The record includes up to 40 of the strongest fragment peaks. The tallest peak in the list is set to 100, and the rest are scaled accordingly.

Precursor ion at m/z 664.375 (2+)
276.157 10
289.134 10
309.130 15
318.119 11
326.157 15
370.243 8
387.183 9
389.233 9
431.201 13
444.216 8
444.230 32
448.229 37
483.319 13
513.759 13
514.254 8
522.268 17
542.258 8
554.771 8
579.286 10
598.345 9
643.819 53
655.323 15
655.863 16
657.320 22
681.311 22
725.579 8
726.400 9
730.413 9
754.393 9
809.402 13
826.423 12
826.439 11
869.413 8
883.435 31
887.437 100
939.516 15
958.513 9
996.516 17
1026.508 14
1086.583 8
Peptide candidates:
1. KLQLDNNIIEK - 99%
PTMs: none
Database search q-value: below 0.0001
Order taken from the database: K1-L2, L4-D5, E10-K11
Matched peaks: y2 276.157, b3 370.243, y3 389.233, b5 598.345, prec-NH3++ 655.863, y6 730.413, b7-NH3 809.402, b7 826.439, b8 939.516, y8 958.513, y9 1086.583

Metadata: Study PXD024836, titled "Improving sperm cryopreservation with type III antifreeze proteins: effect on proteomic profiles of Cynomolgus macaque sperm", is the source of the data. The sample: organism: Macaca fascicularis; material: sperm. enzyme=trypsin. Instrument used: timsTOF Pro.